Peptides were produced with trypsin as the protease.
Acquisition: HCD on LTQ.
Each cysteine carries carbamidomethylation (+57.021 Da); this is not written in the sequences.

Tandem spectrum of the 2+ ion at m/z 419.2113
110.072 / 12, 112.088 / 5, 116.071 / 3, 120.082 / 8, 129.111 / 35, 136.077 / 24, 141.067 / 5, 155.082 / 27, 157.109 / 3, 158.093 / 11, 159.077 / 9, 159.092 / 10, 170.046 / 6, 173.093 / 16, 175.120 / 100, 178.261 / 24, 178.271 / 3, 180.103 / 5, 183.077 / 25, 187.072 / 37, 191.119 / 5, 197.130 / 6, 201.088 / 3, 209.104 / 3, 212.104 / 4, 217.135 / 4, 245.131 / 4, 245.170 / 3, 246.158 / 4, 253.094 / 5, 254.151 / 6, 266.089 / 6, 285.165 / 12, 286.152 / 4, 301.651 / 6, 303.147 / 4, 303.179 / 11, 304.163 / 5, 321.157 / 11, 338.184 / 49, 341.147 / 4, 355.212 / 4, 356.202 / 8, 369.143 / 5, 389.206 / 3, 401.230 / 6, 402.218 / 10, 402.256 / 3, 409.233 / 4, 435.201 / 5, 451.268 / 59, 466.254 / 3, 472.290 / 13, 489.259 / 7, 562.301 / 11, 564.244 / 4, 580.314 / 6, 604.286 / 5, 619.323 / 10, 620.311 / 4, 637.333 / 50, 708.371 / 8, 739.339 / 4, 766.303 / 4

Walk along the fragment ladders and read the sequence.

Taking the precursor at m/z 419.2113 with its charge of 2+, we get a neutral mass of 836.408 Da.

y ions read from the C-terminal end; the starting point is water plus a proton (19.018):
y1 175.120: +156.102 = R
y2 338.184: +163.064 = Y
y3 451.268: +113.084 = L/I
y4 580.314: +129.046 = E
y5 637.333: +57.019 = G
y6 708.371: +71.038 = A
Difference between MH+ and the last y ion: 129.04 = E

It matches EAGEIYR, which is 836.403 Da by calculation. The ladders do not distinguish L from I.

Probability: 99%
Identified fragments:
112.088 → imm R-NH3
136.077 → imm Y
157.109 → y1-H2O
158.093 → y1-NH3
159.077 → internal GE-CO
173.093 → a2
175.120 → y1
183.077 → b2-H2O
187.072 → internal GE
201.088 → b2
321.157 → y2-NH3
338.184 → y2
369.143 → b4-H2O
451.268 → y3
562.301 → y4-H2O
580.314 → y4
619.323 → y5-H2O
620.311 → y5-NH3
637.333 → y5
708.371 → y6